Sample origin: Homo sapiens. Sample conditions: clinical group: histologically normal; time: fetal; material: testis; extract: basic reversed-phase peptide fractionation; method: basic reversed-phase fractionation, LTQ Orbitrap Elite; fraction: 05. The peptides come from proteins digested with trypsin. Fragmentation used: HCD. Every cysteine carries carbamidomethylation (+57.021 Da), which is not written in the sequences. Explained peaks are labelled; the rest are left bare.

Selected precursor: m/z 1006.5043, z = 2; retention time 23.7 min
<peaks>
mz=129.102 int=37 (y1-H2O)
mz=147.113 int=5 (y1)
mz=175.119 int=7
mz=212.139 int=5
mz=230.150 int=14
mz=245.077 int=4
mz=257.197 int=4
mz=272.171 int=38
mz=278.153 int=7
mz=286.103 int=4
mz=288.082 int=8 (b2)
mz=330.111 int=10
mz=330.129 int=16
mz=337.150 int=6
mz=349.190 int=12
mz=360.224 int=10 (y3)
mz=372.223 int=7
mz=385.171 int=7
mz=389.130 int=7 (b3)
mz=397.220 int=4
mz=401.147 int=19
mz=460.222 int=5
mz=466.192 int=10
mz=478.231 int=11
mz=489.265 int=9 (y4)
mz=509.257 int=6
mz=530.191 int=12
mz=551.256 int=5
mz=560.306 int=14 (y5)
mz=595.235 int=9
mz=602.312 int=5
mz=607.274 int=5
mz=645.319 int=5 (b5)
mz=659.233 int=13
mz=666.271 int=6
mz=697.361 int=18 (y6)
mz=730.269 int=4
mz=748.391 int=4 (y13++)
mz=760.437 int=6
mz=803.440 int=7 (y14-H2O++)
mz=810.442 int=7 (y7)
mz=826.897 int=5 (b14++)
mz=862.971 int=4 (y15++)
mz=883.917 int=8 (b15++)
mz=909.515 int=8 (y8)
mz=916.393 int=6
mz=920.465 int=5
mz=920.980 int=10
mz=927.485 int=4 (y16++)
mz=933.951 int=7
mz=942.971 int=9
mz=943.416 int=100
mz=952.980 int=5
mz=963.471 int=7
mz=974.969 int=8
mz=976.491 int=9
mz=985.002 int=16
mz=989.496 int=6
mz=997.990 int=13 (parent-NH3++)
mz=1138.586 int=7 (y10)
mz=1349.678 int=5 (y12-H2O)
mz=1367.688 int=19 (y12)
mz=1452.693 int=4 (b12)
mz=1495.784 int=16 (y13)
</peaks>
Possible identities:
#1 [Carbamyl]-DETKKTQNDVLHAENVK | confident, 99%
Elemental formula: C83H138N26O32
Monoisotopic mass: 2010.9970 Da
Error: -1.5 ppm
Source protein: Radixin (RDX, P35241)
Residues: 540-556
Observed mass: 2010.994 Da